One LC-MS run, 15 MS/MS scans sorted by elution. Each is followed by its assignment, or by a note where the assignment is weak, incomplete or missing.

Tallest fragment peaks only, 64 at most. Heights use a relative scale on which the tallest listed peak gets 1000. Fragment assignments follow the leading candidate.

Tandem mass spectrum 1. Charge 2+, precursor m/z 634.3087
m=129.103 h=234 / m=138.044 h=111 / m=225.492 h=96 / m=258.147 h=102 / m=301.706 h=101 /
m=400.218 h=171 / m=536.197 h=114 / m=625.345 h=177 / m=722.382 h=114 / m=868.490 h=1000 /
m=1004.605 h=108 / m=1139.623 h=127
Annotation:
y6 722.38
y1-H2O 129.10
Ranked matches:
  IMDWLADEFK [0.60]

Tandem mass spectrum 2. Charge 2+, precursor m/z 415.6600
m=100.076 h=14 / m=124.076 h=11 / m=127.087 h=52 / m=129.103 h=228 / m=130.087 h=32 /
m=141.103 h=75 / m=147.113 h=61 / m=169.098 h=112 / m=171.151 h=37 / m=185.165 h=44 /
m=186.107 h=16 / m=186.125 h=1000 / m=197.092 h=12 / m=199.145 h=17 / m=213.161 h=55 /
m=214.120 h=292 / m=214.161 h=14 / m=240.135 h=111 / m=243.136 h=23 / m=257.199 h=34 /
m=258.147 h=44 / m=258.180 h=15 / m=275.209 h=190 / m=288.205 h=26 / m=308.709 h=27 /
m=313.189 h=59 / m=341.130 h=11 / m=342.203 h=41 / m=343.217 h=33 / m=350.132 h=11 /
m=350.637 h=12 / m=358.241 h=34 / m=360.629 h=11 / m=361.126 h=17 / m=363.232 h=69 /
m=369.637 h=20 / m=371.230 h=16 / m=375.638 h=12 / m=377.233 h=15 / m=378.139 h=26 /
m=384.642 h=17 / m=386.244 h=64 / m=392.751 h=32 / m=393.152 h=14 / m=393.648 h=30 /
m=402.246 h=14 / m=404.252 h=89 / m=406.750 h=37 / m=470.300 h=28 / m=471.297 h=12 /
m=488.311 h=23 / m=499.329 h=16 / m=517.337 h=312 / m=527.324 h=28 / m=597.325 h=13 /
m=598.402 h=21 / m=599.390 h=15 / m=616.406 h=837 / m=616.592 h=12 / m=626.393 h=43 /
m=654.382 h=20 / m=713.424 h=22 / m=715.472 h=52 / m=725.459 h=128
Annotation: none made
Ranked matches: no peptide assigned

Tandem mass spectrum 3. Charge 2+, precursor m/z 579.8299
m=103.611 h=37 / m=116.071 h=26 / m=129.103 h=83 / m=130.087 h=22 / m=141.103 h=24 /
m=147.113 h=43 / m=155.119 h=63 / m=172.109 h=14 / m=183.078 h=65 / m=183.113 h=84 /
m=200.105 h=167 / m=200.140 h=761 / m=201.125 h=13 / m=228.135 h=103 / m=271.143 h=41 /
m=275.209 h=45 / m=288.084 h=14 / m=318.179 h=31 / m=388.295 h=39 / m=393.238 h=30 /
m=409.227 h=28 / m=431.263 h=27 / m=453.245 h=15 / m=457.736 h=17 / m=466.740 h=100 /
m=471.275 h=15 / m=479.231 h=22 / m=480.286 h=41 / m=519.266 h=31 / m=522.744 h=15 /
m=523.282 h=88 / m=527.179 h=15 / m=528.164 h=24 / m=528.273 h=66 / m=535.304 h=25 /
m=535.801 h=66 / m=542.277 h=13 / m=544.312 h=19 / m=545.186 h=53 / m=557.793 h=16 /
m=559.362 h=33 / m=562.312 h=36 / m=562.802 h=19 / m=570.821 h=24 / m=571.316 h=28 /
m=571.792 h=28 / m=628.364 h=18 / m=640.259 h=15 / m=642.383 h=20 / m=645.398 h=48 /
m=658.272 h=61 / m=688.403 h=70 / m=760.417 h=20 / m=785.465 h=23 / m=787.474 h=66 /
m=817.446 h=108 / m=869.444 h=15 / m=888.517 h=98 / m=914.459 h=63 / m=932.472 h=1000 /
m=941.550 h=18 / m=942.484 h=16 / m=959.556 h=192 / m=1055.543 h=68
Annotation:
y1 +K 147.11
y4 +GGG 318.18
y5 +I 431.26
y6 +K 559.36
y7 +E 688.40
y8 +V 787.47
y9 +T 888.52
y10 +A 959.56
y10++ 480.29
y11++ +Q 544.31
b2 +AQ 200.11
b3 +A 271.14
y1-H2O 129.10
y1-NH3 130.09
y10-H2O 941.55
y10-H2O++ 471.28
y11-H2O++ 535.30
y11-NH3++ 535.80
b2-NH3 183.08
b5-H2O 453.25
a2 172.11
prec-H2O++ 570.82
prec-NH3++ 571.32
int. IGG 228.14
Ranked matches:
  AQATVEKIGGGK [0.98]
Calculated mass: 1157.6404 Da
Source protein: DNA gyrase subunit A (gyrA, A0A1M6D0Y0)
Residues: 245-256

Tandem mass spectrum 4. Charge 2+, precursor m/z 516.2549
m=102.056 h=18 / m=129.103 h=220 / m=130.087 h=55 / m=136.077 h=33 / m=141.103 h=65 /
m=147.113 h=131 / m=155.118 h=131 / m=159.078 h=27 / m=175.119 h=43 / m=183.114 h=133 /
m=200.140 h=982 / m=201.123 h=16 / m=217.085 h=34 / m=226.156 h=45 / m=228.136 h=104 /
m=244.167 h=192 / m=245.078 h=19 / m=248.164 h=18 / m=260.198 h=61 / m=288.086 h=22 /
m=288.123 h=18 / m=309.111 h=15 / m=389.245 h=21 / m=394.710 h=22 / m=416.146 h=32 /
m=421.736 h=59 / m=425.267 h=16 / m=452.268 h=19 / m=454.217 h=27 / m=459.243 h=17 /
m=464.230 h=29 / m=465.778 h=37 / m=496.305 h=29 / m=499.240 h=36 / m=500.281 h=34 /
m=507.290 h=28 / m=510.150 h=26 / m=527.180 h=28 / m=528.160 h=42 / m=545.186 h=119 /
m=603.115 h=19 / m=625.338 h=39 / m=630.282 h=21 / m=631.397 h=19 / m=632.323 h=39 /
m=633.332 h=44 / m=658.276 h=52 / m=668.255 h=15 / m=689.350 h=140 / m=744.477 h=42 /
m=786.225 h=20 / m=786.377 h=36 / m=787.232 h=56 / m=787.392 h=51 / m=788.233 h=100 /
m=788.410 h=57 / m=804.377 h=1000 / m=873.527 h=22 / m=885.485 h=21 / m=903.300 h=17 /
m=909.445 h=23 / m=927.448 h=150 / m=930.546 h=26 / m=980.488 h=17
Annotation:
y1 +R 175.12
y3 +HI 425.27
y4 +A 496.31
y5 +E 625.34
y6 +Y 788.41
y6++ 394.71
E immonium 102.06
Y immonium 136.08
Ranked matches:
  NEYEAHIR [0.65]

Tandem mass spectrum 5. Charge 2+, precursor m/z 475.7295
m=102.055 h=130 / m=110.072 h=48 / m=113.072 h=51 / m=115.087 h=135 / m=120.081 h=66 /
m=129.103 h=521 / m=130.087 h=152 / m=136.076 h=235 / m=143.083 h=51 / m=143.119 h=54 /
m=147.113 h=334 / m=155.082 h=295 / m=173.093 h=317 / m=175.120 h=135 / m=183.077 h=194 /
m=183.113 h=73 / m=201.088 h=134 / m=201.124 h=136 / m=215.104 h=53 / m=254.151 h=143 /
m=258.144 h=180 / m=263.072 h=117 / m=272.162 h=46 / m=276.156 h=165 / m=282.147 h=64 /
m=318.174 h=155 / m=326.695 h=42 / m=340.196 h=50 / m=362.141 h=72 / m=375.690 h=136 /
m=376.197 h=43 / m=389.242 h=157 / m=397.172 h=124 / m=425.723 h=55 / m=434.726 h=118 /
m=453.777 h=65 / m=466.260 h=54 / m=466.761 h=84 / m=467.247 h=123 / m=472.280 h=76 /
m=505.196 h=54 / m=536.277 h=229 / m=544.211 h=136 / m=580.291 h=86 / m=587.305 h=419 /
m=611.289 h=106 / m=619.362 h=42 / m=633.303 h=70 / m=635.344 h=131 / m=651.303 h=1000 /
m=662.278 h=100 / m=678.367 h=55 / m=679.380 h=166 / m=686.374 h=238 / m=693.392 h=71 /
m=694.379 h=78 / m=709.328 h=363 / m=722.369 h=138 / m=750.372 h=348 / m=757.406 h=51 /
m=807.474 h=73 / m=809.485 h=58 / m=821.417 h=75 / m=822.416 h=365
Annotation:
y1 +K 147.11
y2 +E 276.16
y3 +L 389.24
y4 +M(+15.99) 536.28
y5 +D 651.30
y6 +V 750.37
y6++ 375.69
y7 +A 821.42
b2 +EA 201.09
y1-H2O 129.10
y1-NH3 130.09
y2-H2O 258.14
y4-CH4SO 472.28
y5-CH4SO 587.31
y6-CH4SO 686.37
b2-H2O 183.08
b3-H2O 282.15
b4-H2O 397.17
b5-H2O 544.21
a1 102.06
a2 173.09
a3 272.16
int. VD 215.10
int. DM(+15.99) 263.07
int. VDM(+15.99) 362.14
int. DM(+15.99)LE 505.20
Ranked matches:
  EAVDM(+15.99)LEK [0.99]
Calculated mass: 949.4426 Da
Source protein: N5-carboxyaminoimidazole ribonucleotide mutase (purE, A0A1M6IVV6)
Residues: 21-28

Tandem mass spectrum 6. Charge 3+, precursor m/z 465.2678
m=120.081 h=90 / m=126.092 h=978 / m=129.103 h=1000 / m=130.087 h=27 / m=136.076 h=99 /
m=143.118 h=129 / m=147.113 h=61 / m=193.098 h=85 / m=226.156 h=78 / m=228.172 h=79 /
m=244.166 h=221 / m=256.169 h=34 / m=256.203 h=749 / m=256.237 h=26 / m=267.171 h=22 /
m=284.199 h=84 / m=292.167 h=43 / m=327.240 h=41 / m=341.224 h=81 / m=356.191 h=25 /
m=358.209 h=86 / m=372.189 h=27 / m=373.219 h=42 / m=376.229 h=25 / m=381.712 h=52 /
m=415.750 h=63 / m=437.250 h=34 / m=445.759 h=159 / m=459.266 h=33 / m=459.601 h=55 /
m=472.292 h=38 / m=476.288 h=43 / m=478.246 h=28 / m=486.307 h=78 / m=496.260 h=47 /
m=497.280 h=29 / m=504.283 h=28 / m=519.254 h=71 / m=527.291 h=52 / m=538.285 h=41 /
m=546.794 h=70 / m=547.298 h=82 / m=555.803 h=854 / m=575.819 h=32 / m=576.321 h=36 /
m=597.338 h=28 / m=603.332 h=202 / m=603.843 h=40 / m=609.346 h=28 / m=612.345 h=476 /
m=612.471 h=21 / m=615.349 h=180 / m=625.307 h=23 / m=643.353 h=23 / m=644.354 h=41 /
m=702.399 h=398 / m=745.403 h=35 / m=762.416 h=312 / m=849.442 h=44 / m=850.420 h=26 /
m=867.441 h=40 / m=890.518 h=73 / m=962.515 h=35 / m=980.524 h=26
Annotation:
y1 +K 147.11
y2 +P 244.17
y3 +N 358.21
y4 +K 486.31
y5 +E 615.35
y6 +F 762.42
y6++ 381.71
y7 +K 890.52
y7++ 445.76
y8++ +Y 527.29
y9++ +G 555.80
y10++ +L 612.35
b2 +K(+42.01)L 284.20
b4 +GY 504.28
b9++ 575.82
y1-H2O 129.10
y1-NH3 130.09
y2-H2O 226.16
y5-H2O 597.34
y7-NH3++ 437.25
y9-H2O++ 546.79
b2-NH3 267.17
a1 143.12
a2 256.20
a4 476.29
prec-H2O+++ 459.27
int. YK 292.17
int. EKN 372.19
int. GYKF 496.26
int. FEKN 519.25
F immonium 120.08
K(ac)-NH3 immonium 126.09
Y immonium 136.08
y9-H2O++ isotope 547.30
b9++ isotope 576.32
Ranked matches:
  K(+42.01)LGYKFEKNPK [0.99]
Calculated mass: 1392.7765 Da
Source protein: 2-oxoglutarate ferredoxin oxidoreductase subunit gamma (SAMN02745219_02102, A0A1M6HU81)
Residues: 158-168

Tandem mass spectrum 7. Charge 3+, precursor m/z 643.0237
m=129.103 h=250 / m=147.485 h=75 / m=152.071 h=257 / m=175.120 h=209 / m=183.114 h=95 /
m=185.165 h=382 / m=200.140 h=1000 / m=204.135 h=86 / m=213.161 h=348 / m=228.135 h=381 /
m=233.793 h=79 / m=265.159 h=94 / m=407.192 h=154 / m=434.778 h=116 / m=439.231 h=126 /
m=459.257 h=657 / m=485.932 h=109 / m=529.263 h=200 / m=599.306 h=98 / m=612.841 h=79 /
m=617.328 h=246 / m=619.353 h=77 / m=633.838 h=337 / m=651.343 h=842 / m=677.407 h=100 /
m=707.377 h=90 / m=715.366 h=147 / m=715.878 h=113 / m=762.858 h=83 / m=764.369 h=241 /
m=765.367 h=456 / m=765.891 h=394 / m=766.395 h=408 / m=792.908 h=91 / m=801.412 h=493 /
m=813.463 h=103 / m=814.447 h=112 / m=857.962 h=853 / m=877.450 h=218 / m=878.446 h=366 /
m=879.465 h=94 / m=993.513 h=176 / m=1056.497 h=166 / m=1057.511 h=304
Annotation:
y1 +R 175.12
y11++ 651.34
y12++ +Q 715.37
y13++ +T 765.89
y14++ +A 801.41
y15++ +L 857.96
b2 +LV 213.16
y14-NH3++ 792.91
a2 185.17
y13++ isotope 766.40
Ranked matches:
  LVLATQPENPHAPERVR [0.90]
Calculated mass: 1926.0435 Da
Source protein: MoxR-like ATPase (SAMN02745219_00196, A0A1M6ALU6)
Residues: 260-276

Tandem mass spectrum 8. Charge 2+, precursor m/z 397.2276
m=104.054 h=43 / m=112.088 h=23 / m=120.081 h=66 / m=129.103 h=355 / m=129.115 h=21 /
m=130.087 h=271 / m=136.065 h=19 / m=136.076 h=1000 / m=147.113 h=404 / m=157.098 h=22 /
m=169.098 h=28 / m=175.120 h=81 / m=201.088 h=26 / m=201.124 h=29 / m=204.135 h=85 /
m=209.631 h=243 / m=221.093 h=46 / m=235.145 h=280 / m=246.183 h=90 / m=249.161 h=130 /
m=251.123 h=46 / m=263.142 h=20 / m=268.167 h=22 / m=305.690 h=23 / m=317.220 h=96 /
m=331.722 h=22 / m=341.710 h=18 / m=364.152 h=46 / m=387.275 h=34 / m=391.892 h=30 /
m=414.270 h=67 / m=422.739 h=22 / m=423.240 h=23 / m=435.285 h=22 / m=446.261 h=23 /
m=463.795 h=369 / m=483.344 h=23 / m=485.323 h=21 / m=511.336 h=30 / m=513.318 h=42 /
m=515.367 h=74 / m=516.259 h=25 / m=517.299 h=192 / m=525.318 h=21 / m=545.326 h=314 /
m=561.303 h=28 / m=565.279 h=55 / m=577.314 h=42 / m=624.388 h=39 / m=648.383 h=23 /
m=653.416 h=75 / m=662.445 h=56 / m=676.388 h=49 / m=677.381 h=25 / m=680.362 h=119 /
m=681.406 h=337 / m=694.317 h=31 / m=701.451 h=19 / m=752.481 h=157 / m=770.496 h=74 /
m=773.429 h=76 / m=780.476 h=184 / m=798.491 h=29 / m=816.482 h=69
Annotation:
y1 +K 147.11
y2 +G 204.14
y3 +I 317.22
y4 +E 446.26
y5 +A 517.30
y6 +Y 680.36
y1-H2O 129.10
y1-NH3 130.09
a2 249.16
int. YAE 364.15
Y immonium 136.08
Ranked matches:
  LYAEIGK [0.95]
Calculated mass: 792.4382 Da
Source protein: Diguanylate cyclase (GGDEF) domain-containing protein (SAMN02745219_02483, A0A1M6J154)
Residues: 111-117

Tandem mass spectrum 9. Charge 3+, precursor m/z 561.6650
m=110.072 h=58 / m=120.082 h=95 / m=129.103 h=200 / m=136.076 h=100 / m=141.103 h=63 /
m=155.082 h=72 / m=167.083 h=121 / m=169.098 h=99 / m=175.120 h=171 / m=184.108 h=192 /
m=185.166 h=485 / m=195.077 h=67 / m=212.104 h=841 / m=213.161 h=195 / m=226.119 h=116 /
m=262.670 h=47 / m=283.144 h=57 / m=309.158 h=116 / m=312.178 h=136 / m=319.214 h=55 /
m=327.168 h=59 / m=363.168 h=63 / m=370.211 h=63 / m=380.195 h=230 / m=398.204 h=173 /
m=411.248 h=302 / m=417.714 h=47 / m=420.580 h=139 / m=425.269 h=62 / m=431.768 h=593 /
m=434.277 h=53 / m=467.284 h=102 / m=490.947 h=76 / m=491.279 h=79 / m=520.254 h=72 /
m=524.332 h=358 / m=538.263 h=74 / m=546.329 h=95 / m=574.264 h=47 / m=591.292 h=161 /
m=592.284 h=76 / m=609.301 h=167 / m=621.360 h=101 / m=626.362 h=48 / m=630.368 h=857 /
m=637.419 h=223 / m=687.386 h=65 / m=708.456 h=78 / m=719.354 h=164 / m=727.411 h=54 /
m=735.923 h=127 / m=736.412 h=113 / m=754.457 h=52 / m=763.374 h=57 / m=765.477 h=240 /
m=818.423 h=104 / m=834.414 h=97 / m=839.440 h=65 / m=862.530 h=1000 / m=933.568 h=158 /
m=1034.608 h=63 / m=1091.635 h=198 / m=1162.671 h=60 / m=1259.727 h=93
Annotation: none made
Ranked matches: none found

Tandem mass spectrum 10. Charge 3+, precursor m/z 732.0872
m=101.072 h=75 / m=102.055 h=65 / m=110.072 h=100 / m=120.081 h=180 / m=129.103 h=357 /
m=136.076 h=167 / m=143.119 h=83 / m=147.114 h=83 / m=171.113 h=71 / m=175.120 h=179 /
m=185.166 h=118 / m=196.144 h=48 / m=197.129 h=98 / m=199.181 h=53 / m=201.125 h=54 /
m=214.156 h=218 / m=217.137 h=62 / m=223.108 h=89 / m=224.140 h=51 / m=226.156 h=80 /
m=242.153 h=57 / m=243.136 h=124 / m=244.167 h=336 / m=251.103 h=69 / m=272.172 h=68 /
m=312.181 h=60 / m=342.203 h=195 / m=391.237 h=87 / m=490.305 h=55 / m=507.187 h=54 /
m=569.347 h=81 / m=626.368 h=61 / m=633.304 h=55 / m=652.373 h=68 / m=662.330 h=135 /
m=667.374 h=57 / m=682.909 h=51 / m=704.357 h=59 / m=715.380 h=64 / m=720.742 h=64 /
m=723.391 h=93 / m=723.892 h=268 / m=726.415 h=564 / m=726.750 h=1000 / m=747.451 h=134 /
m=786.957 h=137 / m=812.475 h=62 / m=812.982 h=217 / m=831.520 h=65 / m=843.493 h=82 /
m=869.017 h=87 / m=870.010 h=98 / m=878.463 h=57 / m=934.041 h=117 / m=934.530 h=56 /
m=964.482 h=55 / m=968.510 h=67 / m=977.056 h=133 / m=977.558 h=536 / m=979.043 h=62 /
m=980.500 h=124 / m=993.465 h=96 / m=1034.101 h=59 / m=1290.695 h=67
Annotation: none made
Ranked matches: no peptide assigned

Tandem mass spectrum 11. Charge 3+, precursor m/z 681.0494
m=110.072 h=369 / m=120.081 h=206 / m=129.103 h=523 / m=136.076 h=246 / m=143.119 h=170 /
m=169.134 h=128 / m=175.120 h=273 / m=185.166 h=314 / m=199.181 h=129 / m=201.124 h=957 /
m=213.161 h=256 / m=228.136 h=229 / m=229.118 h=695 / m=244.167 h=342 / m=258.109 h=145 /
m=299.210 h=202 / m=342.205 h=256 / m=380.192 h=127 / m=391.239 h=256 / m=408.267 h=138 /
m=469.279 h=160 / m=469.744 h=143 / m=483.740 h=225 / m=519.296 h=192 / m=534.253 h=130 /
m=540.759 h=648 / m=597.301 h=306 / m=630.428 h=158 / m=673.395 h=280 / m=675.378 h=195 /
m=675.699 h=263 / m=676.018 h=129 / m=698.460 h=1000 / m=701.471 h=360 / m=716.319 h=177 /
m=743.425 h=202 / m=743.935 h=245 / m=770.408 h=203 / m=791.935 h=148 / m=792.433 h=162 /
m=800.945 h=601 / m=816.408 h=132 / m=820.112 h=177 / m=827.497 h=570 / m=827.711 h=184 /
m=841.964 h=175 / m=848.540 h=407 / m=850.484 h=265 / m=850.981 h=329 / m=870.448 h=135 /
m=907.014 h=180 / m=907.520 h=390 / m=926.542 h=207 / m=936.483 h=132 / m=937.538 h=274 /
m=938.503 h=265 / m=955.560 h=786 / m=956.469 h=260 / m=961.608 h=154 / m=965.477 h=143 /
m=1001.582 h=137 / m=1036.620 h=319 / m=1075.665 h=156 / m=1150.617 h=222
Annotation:
y1 +R 175.12
y5 630.43
y6 +A 701.47
y7 +F 848.54
y8 +L 961.61
y9 +N 1075.67
b6 716.32
b8++ +LH 483.74
b9++ +N 540.76
b10++ +L 597.30
prec-NH3+++ 675.38
H immonium 110.07
F immonium 120.08
Ranked matches:
  DVTERDLHNLFALTLKR [0.90]
Calculated mass: 2040.1116 Da
Source protein: 1,3-propanediol dehydrogenase (SAMN02745219_01166, A0A1M6EAR6)
Residues: 369-385

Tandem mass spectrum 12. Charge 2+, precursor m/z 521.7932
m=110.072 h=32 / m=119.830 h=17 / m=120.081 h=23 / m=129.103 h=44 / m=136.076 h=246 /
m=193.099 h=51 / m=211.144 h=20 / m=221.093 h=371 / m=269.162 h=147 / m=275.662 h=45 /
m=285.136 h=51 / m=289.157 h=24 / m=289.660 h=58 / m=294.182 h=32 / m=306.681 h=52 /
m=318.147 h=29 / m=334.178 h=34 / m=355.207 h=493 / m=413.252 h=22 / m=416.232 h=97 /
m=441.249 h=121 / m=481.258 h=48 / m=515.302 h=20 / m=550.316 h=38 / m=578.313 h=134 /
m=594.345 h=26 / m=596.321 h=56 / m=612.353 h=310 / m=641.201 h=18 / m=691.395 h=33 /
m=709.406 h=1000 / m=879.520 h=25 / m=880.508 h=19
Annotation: none made
Ranked matches: no reliable match

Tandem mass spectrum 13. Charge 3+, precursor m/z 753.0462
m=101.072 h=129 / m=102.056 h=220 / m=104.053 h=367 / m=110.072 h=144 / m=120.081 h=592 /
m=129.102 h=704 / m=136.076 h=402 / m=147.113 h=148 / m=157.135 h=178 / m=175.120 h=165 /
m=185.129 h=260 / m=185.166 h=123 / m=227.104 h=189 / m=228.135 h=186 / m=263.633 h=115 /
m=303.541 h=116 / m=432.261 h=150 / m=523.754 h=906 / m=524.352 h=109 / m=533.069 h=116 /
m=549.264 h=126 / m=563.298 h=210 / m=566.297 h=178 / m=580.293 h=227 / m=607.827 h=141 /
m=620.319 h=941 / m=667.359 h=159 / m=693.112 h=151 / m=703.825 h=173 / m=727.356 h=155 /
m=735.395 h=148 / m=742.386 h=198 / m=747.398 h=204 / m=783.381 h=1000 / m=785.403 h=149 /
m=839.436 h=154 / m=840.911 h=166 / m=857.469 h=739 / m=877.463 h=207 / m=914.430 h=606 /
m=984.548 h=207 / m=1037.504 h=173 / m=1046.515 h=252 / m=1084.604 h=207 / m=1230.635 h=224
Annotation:
y1 +R 175.12
y4 +GIS 432.26
y5 +M 563.30
y6 +G 620.32
y7 +Y 783.38
y8 +M 914.43
b2 +LA 185.13
b11 1230.64
a2 157.14
Q immonium 101.07
M immonium 104.05
F immonium 120.08
Y immonium 136.08
Ranked matches:
  LAPPFKQADFDIMYGMGISR [0.90]
Calculated mass: 2256.1071 Da
Source protein: Protein RecA (recA, A0A1M6B8S5)
Residues: 265-284

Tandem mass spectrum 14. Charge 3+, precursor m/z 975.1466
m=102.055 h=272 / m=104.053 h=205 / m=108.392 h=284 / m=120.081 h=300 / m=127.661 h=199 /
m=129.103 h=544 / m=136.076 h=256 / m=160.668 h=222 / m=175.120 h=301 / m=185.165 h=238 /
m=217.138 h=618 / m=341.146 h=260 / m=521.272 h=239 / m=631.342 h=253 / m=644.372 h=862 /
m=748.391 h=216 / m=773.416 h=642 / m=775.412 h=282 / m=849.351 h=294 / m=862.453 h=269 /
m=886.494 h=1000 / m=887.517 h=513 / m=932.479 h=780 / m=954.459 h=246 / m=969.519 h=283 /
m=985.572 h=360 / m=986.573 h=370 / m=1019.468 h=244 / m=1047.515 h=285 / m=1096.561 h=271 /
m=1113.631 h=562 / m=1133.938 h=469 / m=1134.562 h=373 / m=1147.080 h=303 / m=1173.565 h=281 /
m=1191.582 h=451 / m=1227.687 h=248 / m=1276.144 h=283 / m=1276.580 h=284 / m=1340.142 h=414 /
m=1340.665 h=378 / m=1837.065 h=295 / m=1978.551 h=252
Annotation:
y1 +R 175.12
y6 644.37
y7 +E 773.42
y8 +L 886.49
y9 +V 985.57
y10 +Q 1113.63
y23++ 1340.14
b14++ 849.35
a2 217.14
E immonium 102.06
M immonium 104.05
Y immonium 136.08
y9 isotope 986.57
Ranked matches:
  MLEQDM(+15.99)NNRYGAEEIQVLEGLEAVR [0.85]
Calculated mass: 2922.3852 Da
Source protein: DNA gyrase subunit B (gyrB, A0A6N7IUT7)
Residues: 1-25

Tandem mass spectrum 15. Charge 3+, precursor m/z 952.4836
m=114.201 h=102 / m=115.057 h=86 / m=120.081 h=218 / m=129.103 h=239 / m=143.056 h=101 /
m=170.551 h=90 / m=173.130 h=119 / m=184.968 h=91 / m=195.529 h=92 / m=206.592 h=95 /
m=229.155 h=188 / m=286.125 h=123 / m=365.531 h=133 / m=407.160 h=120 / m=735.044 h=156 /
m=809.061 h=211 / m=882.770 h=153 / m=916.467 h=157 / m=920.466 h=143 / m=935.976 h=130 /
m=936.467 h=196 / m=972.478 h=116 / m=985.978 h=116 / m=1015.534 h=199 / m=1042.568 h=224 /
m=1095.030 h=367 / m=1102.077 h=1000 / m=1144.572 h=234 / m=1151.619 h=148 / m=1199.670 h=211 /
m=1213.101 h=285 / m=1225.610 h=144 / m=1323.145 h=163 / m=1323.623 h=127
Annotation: none made
Ranked matches: no confident match

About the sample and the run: The sample was obtained from Desulfofundulus sp. TPOSR. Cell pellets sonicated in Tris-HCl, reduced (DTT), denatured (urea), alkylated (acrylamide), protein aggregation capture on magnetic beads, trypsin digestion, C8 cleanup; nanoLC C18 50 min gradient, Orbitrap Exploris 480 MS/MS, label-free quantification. Sample details: strain: TPOSR (DSM 110707); genome: GCF_011393055.1; material: cells; treatment: lactate (20 mM) as electron donor; time: mid-exponential phase. Protease used: trypsin. Precursors were fragmented using HCD; instrument: Orbitrap Exploris 480.